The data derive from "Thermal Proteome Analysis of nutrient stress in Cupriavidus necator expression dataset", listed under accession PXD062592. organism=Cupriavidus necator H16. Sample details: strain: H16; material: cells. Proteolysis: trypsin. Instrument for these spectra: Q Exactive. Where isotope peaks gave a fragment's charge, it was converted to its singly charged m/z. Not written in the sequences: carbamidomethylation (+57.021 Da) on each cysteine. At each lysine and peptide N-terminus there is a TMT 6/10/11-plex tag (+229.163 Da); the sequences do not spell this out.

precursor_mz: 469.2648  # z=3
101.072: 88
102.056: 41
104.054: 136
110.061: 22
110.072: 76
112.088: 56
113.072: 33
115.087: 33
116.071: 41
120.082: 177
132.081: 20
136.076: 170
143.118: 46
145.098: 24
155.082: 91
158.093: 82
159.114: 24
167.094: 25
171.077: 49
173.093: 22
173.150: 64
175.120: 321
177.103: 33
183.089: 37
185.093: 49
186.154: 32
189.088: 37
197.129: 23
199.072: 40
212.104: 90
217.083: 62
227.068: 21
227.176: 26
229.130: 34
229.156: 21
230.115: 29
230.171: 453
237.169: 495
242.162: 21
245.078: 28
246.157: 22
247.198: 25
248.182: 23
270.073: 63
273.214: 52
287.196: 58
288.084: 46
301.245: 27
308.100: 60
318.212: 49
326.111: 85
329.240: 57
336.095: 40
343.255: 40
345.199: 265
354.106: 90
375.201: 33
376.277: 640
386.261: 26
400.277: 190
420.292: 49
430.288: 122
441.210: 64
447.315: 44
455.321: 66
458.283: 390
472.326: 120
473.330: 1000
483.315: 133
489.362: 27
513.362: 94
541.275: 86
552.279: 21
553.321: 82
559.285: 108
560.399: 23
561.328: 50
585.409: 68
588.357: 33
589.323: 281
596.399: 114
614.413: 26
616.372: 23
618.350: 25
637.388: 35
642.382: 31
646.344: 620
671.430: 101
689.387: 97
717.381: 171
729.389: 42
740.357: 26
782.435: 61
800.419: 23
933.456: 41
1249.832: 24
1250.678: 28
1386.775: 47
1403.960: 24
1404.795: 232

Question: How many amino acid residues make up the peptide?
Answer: 9 residues in total.

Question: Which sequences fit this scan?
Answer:
1. DLMGATDPK: confident

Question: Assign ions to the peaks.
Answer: immonium M (104.054) | AT-CO internal (145.098) | AT-H2O internal (155.082) | AT internal (173.093) | TD-CO internal (189.088) | TD-H2O internal (199.072) | GAT-H2O internal (212.104) | TD internal (217.083) | GAT internal (230.115) | whole tag (230.171) | y2²⁺ (237.169) | b1 (345.199) | y1 (376.277) | a2 (430.288) | y2-H2O (455.321) | b2 (458.283) | y2 (473.330) | a3 (561.328) | y3 (588.357) | b3 (589.323) | a4 (618.350) | b4 (646.344) | a5 (689.387) | b5 (717.381) | b6-H2O (800.419) | b7 (933.456)

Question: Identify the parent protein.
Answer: Nucleoside diphosphate kinase (ndk, Q0K958), residues 88 to 96.

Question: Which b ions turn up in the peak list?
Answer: b1, b2, b3, b4, b5 and b7.

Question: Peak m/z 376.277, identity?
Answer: It is y1 at m/z 376.277: the last residue (K), charge 1+.

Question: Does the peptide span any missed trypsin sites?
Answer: No site was missed.